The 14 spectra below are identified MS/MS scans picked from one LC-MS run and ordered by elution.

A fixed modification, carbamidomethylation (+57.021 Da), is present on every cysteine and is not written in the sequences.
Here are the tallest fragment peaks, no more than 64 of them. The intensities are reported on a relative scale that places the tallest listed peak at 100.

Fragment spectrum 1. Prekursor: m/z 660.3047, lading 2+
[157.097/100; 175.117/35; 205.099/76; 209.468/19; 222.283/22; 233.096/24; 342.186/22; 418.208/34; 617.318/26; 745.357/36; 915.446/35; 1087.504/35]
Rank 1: TMGDGLQQAAGDR (confidence 0.90)
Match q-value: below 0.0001
Taxon: Streptococcus pneumoniae
Residues the ladder does not order: T1-M2, G3-D4, G5-L6, Q7-A9, A10-D12
Peak annotations:
a2 205.099
y7 745.357
y11 1087.504
y1 175.117
y9 915.446
y4 418.208
b2 233.096

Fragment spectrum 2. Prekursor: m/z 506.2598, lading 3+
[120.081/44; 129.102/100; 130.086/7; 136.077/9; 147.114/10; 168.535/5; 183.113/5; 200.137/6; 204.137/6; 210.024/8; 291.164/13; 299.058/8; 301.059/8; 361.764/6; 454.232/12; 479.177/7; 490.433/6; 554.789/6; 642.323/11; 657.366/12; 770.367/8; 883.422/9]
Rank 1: FKDDKLQSTYSGK (confidence 0.90)
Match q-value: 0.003
Taxon: Streptococcus pneumoniae
Residues the ladder does not order: F1-L6, Q7-T9
Peak annotations:
y1-H2O 129.102
F immonium 120.081
y3 291.164
y4 454.232
y1 147.114
Y immonium 136.077
y7 770.367
y1-NH3 130.086
y2 204.137
y10-H2O++ 554.789

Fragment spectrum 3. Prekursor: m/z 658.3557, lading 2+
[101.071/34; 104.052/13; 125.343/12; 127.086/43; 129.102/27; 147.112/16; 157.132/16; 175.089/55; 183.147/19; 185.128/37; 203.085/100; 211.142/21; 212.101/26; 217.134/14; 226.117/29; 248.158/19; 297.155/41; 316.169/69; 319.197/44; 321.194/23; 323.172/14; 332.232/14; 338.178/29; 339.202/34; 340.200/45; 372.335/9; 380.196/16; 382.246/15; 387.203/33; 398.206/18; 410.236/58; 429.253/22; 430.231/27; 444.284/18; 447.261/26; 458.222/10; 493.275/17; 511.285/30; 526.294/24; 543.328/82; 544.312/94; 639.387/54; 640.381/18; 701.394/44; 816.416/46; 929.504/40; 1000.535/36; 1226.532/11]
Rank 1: AMIALDGTPNKGK (confidence 0.99)
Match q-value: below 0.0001
Taxon: Streptococcus pneumoniae
Residues the ladder does not order: A1-M2, G7-T8, P9-N10, K11-G12
Peak annotations:
b2 203.085
y5 543.328
b3 316.169
a2 175.089
y8 816.416
PNK internal 340.200
y7 701.394
y9 929.504
y10 1000.535
b4 387.203
y1-H2O 129.102
y5-NH3 526.294
y4-NH3 429.253
y1 147.112
y3 332.232
M immonium 104.052

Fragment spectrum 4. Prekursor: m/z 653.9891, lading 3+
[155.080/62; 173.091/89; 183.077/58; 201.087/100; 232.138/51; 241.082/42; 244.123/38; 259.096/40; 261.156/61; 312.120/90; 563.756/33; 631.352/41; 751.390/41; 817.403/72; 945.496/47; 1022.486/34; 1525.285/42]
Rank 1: EAEEAELDKKADELQNK (confidence 0.90)
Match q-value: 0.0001
Taxon: Streptococcus pneumoniae
Residues the ladder does not order: E1-A2, A5-K9, A11-D12, E13-Q15, N16-K17
Peak annotations:
b2 201.087
b3-H2O 312.120
a2 173.091
y7 817.403
y2 261.156
b2-H2O 183.077
y8 945.496
y13++ 751.390
y5 631.352
b10-NH3++ 563.756

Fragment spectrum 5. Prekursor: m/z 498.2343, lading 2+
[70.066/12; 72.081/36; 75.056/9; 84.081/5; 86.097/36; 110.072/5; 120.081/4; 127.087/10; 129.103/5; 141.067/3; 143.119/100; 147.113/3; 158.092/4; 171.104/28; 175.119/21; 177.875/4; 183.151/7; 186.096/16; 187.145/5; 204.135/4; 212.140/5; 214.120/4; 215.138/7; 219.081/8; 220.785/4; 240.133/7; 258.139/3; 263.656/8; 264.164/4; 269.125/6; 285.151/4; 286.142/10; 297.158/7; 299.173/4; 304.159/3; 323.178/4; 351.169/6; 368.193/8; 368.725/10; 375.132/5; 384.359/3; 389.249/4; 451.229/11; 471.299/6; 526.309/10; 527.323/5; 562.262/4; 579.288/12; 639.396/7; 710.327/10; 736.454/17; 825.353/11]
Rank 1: GIDMQFER (confidence 0.99)
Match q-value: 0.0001
Taxon: Streptococcus pneumoniae
Residues the ladder does not order: G1-I2
Peak annotations:
a2 143.119
L/I immonium 86.097
y1 175.119
y4 579.288
y6 825.353
y3 451.229
b3 286.142
y5 710.327
DMQ internal 375.132
y1-NH3 158.092
y4-NH3 562.262
F immonium 120.081
y2 304.159

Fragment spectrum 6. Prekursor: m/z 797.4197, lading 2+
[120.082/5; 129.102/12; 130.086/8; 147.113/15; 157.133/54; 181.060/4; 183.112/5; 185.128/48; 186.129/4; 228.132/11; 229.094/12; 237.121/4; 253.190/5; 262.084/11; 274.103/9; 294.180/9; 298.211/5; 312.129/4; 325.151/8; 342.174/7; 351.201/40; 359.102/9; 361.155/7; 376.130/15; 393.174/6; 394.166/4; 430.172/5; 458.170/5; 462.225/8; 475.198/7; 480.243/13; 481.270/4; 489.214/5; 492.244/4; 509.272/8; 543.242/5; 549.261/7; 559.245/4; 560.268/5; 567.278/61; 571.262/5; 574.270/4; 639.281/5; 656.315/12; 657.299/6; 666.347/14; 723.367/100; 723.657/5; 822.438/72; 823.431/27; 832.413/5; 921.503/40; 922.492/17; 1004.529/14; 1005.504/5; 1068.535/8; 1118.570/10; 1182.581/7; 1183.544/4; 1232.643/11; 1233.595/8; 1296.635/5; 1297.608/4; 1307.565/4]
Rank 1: ALLNNM[+15.9949]VVGVSEGFK (confidence 0.99)
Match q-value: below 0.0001
Taxon: Streptococcus pneumoniae
Residues the ladder does not order: A1-L2
Peak annotations:
y7 723.367
y8 822.438
y5 567.278
a2 157.133
b2 185.128
y3 351.201
y9 921.503
NNM[+15.9949] internal 376.130
y1 147.113
y6 666.347
y4 480.243
b6-NH3 656.315
y1-H2O 129.102
NN internal 229.094
NM[+15.9949] internal 262.084
LN internal 228.132
SEG internal 274.103
y2 294.180
y10 1068.535
y1-NH3 130.086
b5-NH3 509.272
y5-H2O 549.261
NNM[+15.9949]V internal 475.198
NM[+15.9949]V internal 361.155
y11 1182.581
F immonium 120.082
LNNM[+15.9949] internal 489.214
y12 1296.635
b3 298.211
b2 M+1 186.129

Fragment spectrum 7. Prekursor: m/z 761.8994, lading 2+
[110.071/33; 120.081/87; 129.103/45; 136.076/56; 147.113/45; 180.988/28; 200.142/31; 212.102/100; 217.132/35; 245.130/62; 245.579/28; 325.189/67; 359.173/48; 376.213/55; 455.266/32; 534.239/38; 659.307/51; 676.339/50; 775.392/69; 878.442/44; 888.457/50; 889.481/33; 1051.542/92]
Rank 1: FPNLYIVQGDGTAK (confidence 0.99)
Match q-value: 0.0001
Taxon: Streptococcus pneumoniae
Residues the ladder does not order: F1-P2, Y5-I6, Q8-D10, G11-A13
Peak annotations:
PN internal 212.102
y10 1051.542
F immonium 120.081
y8 775.392
PNL internal 325.189
b2 245.130
Y immonium 136.076
y4 376.213
y7-NH3 659.307
y7 676.339
b3 359.173
y1 147.113
y1-H2O 129.103
a2 217.132

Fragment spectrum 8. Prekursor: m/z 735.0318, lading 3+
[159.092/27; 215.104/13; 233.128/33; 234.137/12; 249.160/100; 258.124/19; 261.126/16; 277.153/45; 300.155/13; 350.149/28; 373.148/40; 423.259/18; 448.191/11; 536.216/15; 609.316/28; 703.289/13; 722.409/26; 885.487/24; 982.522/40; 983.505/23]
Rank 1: LYINDKETDEPYLADYIK (confidence 0.90)
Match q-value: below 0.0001
Taxon: Streptococcus pneumoniae
Residues the ladder does not order: L1-Y2, I3-E10, A14-D15, Y16-K18
Peak annotations:
a2 249.160
b2 277.153
y8 982.522
y5 609.316
y6 722.409
y7 885.487
y3 423.259
LAD internal 300.155

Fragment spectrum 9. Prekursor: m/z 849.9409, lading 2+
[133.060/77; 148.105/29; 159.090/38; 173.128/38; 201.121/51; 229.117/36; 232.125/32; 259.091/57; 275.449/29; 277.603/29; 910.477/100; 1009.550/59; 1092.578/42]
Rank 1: GMITAVSHLVTVEEVN (confidence 0.90)
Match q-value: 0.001
Taxon: Streptococcus pneumoniae
Residues the ladder does not order: G1-L9, T11-E14
Peak annotations:
b9 910.477
y1 133.060
b10 1009.550
EE internal 259.091
b11-H2O 1092.578
VE internal 229.117
y2 232.125

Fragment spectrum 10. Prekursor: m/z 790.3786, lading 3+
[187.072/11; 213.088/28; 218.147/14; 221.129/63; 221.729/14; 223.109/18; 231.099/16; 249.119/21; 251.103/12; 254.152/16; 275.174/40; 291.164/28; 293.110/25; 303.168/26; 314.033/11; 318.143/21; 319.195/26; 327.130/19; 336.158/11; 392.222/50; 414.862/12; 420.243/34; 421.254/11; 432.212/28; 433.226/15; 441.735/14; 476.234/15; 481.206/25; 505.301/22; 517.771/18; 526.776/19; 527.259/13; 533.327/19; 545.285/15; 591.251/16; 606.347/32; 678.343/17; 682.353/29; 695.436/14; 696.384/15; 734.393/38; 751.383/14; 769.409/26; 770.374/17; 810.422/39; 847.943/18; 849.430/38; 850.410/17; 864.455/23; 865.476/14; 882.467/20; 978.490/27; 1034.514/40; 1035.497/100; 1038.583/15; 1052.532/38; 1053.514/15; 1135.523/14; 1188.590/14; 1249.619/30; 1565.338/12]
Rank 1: TFSYIYETDPDNLNYLTTAK (confidence 0.90)
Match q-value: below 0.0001
Taxon: Streptococcus pneumoniae
Residues the ladder does not order: T1-F2, Y4-D9, P10-L13, A19-K20
Peak annotations:
a2 221.129
y7 810.422
y4 420.243
y11 1249.619
y3 319.195
b4-H2O 481.206
b3-H2O 318.143
b2 249.119
y5 533.327
y6 696.384
y2 218.147
b3 336.158

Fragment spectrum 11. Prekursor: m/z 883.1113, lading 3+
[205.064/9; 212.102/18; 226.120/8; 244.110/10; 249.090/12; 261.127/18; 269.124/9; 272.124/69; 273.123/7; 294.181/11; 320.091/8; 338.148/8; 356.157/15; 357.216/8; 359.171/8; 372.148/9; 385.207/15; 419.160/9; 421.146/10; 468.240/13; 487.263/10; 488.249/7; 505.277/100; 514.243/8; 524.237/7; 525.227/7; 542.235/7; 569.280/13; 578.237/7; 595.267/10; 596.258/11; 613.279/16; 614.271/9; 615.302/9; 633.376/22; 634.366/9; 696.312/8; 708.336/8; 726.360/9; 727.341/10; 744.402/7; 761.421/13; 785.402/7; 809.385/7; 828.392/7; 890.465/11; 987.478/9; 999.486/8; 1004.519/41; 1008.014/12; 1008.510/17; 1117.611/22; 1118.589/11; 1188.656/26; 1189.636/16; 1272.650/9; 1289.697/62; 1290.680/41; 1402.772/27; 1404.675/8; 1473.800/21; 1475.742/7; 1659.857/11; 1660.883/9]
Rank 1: GDVLM[+15.9949]TPNGSWAITAINEQKPNFK (confidence 0.99)
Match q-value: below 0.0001
Taxon: Streptococcus pneumoniae
Residues the ladder does not order: G1-V3, M5-T6, P7-S10, P21-N22, F23-K24
Peak annotations:
y4 505.277
b3 272.124
y11 1289.697
y8 1004.519
y12 1402.772
y10 1188.656
y9 1117.611
y5 633.376
y13 1473.800
PN internal 212.102
LM[+15.9949] internal 261.127
y18++ M+1 1008.510
b4 385.207
PNGS internal 356.157
y6 761.421
M[+15.9949]T internal 249.090
y18++ 1008.014
y2 294.181
y7 890.465
y14 1659.857
y4-H2O 487.263
PNG internal 269.124
y8-NH3 987.478
y11-NH3 1272.650
PNF internal 359.171
a4 357.216
b5-H2O 514.243
y4-NH3 488.249
PNGSW internal 542.235
y6-NH3 744.402

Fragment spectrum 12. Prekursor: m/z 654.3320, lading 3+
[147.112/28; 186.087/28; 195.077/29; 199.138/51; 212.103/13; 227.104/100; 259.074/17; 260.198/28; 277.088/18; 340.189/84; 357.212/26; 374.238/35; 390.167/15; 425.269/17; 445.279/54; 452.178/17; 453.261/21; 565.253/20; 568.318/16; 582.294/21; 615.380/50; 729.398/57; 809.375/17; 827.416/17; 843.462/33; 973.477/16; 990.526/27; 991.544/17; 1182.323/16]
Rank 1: GANPELIEM[+15.9949]FNNGLANLK (confidence 0.90)
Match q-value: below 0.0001
Taxon: Streptococcus pneumoniae
Residues the ladder does not order: G1-L6, I7-M9, G13-L14
Peak annotations:
y4 445.279
y6 615.380
y3 374.238
y8 843.462
y2 260.198
y1 147.112
y9 990.526
y3-NH3 357.212
b6 582.294
b6-NH3 565.253
b5-NH3 452.178
IEM[+15.9949] internal 390.167

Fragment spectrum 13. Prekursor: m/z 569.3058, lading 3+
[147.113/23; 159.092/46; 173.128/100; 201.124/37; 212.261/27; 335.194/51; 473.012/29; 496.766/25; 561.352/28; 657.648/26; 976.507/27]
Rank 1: TVISDTIDNWLISTK (confidence 0.90)
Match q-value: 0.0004
Taxon: Streptococcus pneumoniae
Residues the ladder does not order: T1-V2, I3-I7, D8-W10, S13-T14
Peak annotations:
a2 173.128
y3 335.194
y3-H2O++ 159.092
b2 201.124
y5 561.352
y8 976.507
y1 147.113

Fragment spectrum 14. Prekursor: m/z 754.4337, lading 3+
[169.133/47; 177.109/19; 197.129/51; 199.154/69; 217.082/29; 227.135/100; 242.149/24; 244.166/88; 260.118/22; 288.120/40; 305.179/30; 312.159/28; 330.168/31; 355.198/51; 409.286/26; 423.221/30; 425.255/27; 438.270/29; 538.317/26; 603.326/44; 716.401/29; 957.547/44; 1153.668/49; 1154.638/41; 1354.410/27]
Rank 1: IILESINVPEPVIQLMVEPK (confidence 0.90)
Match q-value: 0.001
Taxon: Streptococcus pneumoniae
Residues the ladder does not order: I1-E10, P11-V12, I13-Q14, M16-E18, P19-K20
Peak annotations:
y2 244.166
VP internal 197.129
y3-H2O 355.198
y10 1153.668
VP-CO internal 169.133
y5 603.326
y8 957.547
LES internal 330.168
PVIQ internal 438.270
y6 716.401
ES internal 217.082
b5-H2O 538.317
IQ internal 242.149

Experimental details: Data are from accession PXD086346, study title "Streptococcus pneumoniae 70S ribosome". The sample under study is from Streptococcus pneumoniae TIGR4. The sample: strain: TIGR4; material: purified 70S ribosome; genotype: wild type; extract: in-gel trypsin digest, three gel slices. Cleavage enzyme: trypsin. Data were collected on Q Exactive HF.